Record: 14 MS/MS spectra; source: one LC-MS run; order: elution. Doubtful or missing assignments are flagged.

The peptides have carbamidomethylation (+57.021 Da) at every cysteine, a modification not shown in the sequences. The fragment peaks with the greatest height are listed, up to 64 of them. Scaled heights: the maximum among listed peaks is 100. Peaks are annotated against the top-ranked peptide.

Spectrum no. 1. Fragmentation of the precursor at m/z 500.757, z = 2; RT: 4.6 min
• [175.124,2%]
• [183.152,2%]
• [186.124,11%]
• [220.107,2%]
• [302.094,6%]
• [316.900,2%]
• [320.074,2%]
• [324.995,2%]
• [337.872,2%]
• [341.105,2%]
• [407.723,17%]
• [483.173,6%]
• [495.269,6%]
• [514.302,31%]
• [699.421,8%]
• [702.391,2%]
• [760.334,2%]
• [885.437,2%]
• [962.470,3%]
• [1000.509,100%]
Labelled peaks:
514.302,y4
699.421,y6 +GK
407.723,y7^2 +D
302.094,b3 +DAD
341.105,b4-18
1000.509,parent
Ranking: {"DADGKPLER": "90%"}
Calculated monoisotopic mass: 999.4985 Da

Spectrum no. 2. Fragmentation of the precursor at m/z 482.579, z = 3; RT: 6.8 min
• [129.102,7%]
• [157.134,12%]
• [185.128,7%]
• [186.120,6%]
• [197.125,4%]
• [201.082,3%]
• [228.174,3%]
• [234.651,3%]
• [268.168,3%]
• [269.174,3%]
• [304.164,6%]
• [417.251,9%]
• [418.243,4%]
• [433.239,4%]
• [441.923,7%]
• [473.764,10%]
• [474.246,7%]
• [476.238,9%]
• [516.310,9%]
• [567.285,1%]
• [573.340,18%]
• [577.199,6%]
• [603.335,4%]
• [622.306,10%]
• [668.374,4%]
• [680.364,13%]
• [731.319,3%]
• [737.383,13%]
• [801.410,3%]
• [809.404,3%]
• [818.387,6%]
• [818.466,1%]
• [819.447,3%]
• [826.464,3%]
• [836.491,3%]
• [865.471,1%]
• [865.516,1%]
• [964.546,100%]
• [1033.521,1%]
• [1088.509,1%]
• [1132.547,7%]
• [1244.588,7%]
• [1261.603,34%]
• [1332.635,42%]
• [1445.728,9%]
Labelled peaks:
818.387,y7
1132.547,y10 +GEK
1261.603,y11 +E
1332.635,y12 +A
185.128,b2 +IA
1244.588,y11-17
622.306,y11-18^2
157.134,a2
1445.728,parent
Ranking: {"IAEGEKSEADLQR": "90%"}
Calculated monoisotopic mass: 1444.7158 Da

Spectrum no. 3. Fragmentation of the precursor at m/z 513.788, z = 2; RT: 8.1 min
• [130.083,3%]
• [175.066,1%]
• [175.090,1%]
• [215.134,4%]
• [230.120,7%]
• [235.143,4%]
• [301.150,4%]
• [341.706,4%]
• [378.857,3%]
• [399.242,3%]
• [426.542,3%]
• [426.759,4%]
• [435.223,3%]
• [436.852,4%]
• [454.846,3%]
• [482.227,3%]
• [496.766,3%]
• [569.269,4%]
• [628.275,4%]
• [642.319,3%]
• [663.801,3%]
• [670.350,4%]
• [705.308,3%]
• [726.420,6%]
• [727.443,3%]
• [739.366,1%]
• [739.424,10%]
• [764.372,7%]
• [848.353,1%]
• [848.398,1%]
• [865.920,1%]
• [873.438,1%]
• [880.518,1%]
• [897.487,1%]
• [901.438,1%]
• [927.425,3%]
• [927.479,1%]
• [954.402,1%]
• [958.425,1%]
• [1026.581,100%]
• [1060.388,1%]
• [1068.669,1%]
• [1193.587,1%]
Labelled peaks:
341.706,y6^2
739.424,y7 +G
426.759,y8^2 +L
482.227,b5
569.269,b6 +S
739.366,b8 +AV
Ranking: {"SSLGHSAVLR": "90%"}
Calculated monoisotopic mass: 1025.5618 Da

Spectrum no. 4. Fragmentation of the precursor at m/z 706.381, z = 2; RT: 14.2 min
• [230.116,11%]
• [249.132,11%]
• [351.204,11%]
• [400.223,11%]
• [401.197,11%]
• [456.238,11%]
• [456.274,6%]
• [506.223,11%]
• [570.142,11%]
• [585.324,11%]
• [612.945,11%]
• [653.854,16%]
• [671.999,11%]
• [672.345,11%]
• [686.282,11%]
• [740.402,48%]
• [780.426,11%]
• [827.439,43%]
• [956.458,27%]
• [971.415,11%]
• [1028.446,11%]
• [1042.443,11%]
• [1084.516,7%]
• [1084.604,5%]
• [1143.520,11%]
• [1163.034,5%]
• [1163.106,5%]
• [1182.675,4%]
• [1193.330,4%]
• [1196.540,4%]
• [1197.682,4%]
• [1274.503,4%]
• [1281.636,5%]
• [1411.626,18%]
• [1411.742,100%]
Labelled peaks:
400.223,y4
740.402,y8
827.439,y9 +S
956.458,y10 +E
1084.516,y11 +Q
456.274,b4
585.324,b5 +E
672.345,b6 +S
1281.636,y13-17
1411.742,parent
Ranking: {"ITLQESPGSVPAGR": "90%"}
Calculated monoisotopic mass: 1410.7467 Da

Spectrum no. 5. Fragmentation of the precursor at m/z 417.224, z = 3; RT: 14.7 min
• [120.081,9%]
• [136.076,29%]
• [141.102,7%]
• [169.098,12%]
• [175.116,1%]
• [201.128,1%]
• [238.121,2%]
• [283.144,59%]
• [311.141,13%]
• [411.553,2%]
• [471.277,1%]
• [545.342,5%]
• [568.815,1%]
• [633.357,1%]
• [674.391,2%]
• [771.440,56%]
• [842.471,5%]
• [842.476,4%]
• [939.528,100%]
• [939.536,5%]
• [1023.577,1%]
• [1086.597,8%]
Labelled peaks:
175.116,y1 +R
545.342,y4 +KLE
674.391,y5 +E
771.440,y6 +P
842.471,y7 +A
939.528,y8 +P
1086.597,y9 +F
311.141,b2 +YF
283.144,a2
411.553,parent-17^3
141.102,PA-28 internal
169.098,PA internal
120.081,F immonium
136.076,Y immonium
Ranking: {"YFPAPEKLER": "99%"}
Calculated monoisotopic mass: 1248.6503 Da

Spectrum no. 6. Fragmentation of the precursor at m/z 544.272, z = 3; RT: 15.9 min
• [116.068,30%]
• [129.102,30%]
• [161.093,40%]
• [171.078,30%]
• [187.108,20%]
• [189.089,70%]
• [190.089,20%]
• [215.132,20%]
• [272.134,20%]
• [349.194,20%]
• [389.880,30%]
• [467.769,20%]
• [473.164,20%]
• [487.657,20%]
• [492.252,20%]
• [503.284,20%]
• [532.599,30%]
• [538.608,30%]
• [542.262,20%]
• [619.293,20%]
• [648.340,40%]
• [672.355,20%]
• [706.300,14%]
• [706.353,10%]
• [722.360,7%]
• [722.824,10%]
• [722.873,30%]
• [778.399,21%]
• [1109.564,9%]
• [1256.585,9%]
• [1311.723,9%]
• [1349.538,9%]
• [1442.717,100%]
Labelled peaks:
349.194,y3 +MAK
648.340,y6 +ALD
1442.717,y13
189.089,b2 +ST
129.102,y1-18
171.078,b2-18
161.093,a2
Ranking: {"STTSSYKVEALDMAK": "60%"}

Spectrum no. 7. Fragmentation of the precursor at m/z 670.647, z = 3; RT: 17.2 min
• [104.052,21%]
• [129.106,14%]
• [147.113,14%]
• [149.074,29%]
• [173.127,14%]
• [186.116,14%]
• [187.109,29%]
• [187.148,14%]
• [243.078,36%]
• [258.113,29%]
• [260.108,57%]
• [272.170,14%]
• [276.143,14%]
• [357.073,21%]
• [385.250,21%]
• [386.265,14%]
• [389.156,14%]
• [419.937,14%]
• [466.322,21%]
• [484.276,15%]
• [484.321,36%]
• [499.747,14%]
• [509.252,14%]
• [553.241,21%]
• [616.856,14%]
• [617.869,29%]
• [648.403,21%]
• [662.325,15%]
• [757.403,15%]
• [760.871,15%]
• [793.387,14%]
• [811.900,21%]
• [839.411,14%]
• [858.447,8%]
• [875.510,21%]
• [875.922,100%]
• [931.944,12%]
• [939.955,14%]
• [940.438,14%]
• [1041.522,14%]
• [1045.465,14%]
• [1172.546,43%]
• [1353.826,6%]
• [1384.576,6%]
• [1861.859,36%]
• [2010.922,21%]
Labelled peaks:
147.113,y1 +K
757.403,y6
858.447,y7 +T
1172.546,y10 +GQE
760.871,y13^2 +GKY
875.922,y15^2 +ET
939.955,y16^2 +Q
260.108,b2 +MQ
389.156,b3 +E
1861.859,y16-17
243.078,b2-17
104.052,M immonium
Ranking: {"MQETGKYGQETFQSFTK": "90%"}
Calculated monoisotopic mass: 2008.9200 Da

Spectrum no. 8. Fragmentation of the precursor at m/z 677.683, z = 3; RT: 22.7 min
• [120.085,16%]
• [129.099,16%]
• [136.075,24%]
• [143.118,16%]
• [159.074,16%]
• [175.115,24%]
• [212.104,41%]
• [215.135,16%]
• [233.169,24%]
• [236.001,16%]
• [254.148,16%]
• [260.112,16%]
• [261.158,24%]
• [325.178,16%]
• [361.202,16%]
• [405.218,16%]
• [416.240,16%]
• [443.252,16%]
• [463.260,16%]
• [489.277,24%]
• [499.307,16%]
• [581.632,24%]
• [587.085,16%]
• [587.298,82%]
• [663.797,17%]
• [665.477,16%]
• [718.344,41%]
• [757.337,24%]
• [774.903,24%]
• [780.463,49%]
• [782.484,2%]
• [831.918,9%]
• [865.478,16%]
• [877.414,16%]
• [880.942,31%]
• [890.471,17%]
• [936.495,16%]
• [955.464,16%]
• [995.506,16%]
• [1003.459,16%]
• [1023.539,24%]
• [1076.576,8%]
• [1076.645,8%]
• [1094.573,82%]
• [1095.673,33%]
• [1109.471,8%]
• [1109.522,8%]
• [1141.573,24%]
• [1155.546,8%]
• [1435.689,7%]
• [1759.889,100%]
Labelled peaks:
489.277,y4
890.471,y8
1435.689,y13
718.344,y13^2
774.903,y14^2 +I
831.918,y15^2 +N
1759.889,y16 +P
587.298,y16^3
159.074,b2 +TG
1141.573,b11
254.148,b3-18
Ranking: {"TGLPNITESDISNLSAKDR": "90%"}
Calculated monoisotopic mass: 2030.0280 Da

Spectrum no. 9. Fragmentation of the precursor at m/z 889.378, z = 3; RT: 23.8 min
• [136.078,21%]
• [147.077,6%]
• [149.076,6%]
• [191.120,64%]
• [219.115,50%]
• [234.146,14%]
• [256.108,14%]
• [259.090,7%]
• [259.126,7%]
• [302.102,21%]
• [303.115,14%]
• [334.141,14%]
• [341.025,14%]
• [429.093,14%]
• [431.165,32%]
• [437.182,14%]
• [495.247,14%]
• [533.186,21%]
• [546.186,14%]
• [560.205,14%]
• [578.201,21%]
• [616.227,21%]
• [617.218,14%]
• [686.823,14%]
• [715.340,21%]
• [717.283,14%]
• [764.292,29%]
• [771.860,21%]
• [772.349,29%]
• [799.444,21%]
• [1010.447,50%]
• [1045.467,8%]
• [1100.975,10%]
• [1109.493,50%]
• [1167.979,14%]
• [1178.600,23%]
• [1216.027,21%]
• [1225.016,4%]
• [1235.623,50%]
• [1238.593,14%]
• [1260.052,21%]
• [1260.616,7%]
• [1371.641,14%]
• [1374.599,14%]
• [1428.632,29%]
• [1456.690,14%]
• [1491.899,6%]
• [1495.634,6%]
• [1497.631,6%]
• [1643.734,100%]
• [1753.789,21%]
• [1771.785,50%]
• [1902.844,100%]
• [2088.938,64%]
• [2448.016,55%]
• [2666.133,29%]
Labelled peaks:
234.146,y2 +SK
495.247,y5 +SSS
1010.447,y9
1371.641,y12 +FDV
1428.632,y13 +G
771.860,y14^2 +N
1643.734,y15 +T
1771.785,y16 +Q
1902.844,y17 +M
2088.938,y18 +W
1109.493,y19^2 +E
2448.016,y21 +DD
1260.052,y22^2 +A
219.115,b2 +FA
334.141,b3 +D
578.201,b5 +DE
764.292,b6 +W
1753.789,y16-18
1100.975,y19-17^2
431.165,b4-18
560.205,b5-18
191.120,a2
2666.133,parent
302.102,ADD internal
546.186,DDEW internal
Ranking: {"FADDEWMQTNGFDVEEKESSSSK": "99%"}
Calculated monoisotopic mass: 2665.1126 Da

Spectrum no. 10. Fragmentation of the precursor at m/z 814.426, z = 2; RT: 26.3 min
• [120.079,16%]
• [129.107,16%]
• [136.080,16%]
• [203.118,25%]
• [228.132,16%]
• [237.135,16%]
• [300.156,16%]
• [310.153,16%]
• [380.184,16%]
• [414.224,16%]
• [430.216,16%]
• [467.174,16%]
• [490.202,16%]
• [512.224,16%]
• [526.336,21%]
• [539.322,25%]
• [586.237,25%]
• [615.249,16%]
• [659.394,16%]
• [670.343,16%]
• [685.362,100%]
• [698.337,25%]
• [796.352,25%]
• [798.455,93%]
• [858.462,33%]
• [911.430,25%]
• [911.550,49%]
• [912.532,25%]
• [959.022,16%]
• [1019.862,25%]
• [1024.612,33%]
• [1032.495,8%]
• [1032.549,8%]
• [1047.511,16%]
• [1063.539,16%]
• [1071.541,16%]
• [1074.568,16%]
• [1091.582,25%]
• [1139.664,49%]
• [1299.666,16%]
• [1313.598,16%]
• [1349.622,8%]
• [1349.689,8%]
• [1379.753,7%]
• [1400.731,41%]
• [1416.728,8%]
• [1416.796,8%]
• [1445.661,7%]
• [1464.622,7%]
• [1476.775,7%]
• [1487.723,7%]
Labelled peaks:
685.362,y6
798.455,y7 +L
1024.612,y9 +LI
1139.664,y10 +D
1299.666,y11 +C
1400.731,y12 +T
228.132,b2 +LN
586.237,b5-18
300.156,VEA internal
Ranking: {"LNTCDLILPNVEAR": "90%"}
Calculated monoisotopic mass: 1626.8399 Da

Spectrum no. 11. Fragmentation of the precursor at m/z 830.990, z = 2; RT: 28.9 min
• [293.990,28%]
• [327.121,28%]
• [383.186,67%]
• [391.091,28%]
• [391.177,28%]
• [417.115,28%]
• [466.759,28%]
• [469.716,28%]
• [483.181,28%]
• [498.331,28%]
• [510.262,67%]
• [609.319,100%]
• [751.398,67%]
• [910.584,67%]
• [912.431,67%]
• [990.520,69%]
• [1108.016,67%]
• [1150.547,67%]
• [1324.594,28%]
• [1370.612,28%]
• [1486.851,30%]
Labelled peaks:
910.584,y8
510.262,b5
609.319,b6 +V
751.398,b8 +AA
1486.851,b15
Ranking: {"[Gln->pyro-Glu]-QADIVVAAIGKPQVIR": "90%"}
Calculated monoisotopic mass: 1659.9672 Da

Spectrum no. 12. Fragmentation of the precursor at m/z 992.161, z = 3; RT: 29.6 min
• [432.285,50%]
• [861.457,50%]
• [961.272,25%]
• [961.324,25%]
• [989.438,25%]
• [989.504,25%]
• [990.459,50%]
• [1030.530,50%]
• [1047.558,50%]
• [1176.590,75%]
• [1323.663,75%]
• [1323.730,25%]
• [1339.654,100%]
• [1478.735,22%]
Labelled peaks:
432.285,y4
861.457,y8
1047.558,y10 +SV
1176.590,y11 +E
1339.654,y12 +Y
1323.663,b12
1030.530,y10-17
Ranking: {"KLAESFGVQTFDPTNYESVDQSVTALK": "60%"}

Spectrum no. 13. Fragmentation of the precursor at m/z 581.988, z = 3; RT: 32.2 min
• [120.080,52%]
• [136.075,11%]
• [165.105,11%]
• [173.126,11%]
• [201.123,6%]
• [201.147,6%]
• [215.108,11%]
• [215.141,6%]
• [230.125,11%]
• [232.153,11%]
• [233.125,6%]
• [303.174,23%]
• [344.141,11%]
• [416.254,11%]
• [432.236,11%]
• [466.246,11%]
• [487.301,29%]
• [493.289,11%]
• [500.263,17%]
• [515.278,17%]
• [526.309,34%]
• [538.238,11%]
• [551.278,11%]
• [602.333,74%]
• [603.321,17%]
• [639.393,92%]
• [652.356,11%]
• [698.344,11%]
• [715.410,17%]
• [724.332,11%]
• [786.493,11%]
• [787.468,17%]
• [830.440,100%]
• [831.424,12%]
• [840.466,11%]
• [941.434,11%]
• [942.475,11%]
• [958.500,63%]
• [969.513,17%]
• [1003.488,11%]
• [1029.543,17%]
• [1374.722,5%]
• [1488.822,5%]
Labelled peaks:
303.174,y3 +AGR
416.254,y4 +L
487.301,y5 +A
602.333,y6 +D
715.410,y7 +L
830.440,y8 +D
958.500,y9 +Q
526.309,b5
639.393,b6 +L
1029.543,b9 +FQD
515.278,b9^2
120.080,F immonium
Ranking: {"LRAGQLFQDLDALAGR": "99%"}
Calculated monoisotopic mass: 1742.9428 Da

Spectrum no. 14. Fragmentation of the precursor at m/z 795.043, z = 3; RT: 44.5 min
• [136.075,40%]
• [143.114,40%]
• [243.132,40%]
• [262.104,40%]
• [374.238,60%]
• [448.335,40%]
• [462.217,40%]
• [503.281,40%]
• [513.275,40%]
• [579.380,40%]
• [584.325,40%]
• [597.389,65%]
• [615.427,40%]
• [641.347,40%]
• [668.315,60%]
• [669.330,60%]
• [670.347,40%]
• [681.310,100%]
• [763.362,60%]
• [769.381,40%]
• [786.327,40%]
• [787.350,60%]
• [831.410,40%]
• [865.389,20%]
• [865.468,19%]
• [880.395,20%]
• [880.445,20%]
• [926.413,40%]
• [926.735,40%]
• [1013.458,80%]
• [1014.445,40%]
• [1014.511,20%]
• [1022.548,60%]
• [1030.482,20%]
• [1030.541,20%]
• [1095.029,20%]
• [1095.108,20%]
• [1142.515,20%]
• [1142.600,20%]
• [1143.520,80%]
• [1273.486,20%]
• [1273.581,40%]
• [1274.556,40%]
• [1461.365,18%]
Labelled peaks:
374.238,y4
503.281,y5 +E
763.362,y7 +EM
926.413,y8 +Y
1013.458,y9 +S
1142.515,y10 +E
136.075,Y immonium
Ranking: {"LNDIGAAVQEVMESYEMEIGGK": "90%"}
Calculated monoisotopic mass: 2382.1083 Da

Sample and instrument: Schwanniomyces etchellsii was grown in freshwater-based (YPD) or seawater-based (SW-YPD) medium and sampled at different growth stages. Proteomes were compared to find molecular features behind its halotolerance. Peptides were generated by digestion with trypsin. Source instrument: TripleTOF 6600+.